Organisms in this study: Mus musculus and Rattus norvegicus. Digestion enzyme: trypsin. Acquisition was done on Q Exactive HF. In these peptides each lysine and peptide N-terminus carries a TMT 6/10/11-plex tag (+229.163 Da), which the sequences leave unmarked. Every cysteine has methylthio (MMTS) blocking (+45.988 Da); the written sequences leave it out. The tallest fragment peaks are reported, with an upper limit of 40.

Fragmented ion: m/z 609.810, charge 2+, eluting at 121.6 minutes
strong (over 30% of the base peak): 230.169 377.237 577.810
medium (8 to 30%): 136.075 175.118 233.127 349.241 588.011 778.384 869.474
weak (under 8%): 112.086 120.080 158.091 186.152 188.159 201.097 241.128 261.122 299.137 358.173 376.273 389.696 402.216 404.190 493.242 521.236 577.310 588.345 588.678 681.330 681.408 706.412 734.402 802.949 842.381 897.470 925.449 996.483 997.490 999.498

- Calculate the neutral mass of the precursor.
  1217.605 Da. Working: subtract the proton mass 1.00728 from the m/z, then multiply by 2.

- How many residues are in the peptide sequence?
  7 residues in total.

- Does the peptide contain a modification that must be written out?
  The answer is yes: oxidation on M6.

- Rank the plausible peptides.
  FPPYYM[+15.9949]R
Posterior probability: 98%

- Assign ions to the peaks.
  175.118: y1
842.381: y6
377.237: b1
734.402: b4
897.470: b5
158.091: y1-NH3
681.330: y5-CH4SO
778.384: y6-CH4SO
349.241: a1
706.412: a4
869.474: a5
577.810: precursor-CH4SO++
358.173: PPY internal
521.236: PPYY internal
112.086: R-NH3 immonium
120.080: F immonium
136.075: Y immonium
230.169: tag ion

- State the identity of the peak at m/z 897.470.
  At m/z 897.470 the ion is b5, which denotes the first 5 residues (FPPYY), charge 1+.

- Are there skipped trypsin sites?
  Missed cleavages: none.